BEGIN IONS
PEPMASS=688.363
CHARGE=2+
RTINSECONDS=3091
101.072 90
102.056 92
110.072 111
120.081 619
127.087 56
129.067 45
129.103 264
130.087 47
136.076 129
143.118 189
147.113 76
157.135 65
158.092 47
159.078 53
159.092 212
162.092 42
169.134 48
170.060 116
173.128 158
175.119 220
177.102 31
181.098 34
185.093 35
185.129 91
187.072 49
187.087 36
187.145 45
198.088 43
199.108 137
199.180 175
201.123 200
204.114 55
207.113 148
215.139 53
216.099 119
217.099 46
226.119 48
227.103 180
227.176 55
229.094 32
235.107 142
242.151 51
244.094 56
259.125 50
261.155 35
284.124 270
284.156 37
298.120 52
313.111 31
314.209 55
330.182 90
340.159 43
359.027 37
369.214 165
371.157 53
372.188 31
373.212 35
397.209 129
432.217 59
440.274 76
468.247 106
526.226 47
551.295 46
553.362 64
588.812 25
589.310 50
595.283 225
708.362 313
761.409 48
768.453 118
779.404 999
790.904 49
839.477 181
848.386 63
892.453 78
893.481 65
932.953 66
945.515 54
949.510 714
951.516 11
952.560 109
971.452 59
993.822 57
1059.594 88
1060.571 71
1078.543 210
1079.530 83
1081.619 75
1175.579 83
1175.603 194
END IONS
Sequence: LSPEGIAIYAE[+57.0215]R, likely
Neutral mass: 1374.711 Da
Explained peaks: 102.056 (imm(E)), 136.076 (imm(Y)), 158.092 (y1-NH3), 173.128 (a2), 175.119 (y1), 201.123 (b2), 242.151 (internal GIA), 284.124 (internal PEG), 371.157 (internal SPEG), 397.209 (internal PEGI), 432.217 (y3), 468.247 (internal PEGIA), 595.283 (y4), 708.362 (y5), 779.404 (y6), 949.510 (y8), 1078.543 (y9), 1175.603 (y10)

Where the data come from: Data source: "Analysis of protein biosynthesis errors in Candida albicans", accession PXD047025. The sample analysed here came from Candida albicans. The study develops mass spectrometry and bioinformatics pipelines to detect low-level amino acid misincorporation across the Candida albicans proteome. It compares a wild-type strain with an engineered strain that misincorporates leucine at high levels at CUG codons. Each lysate was split into 8 gel fractions, and the fractions were reinjected using exclusion lists. Conditions of this sample: strain: T0; genotype: wild type; material: cells; medium: YPD; time: exponential phase (OD 1.0-1.5). Peptides were produced with trypsin as the protease. Instrument of acquisition: Q Exactive.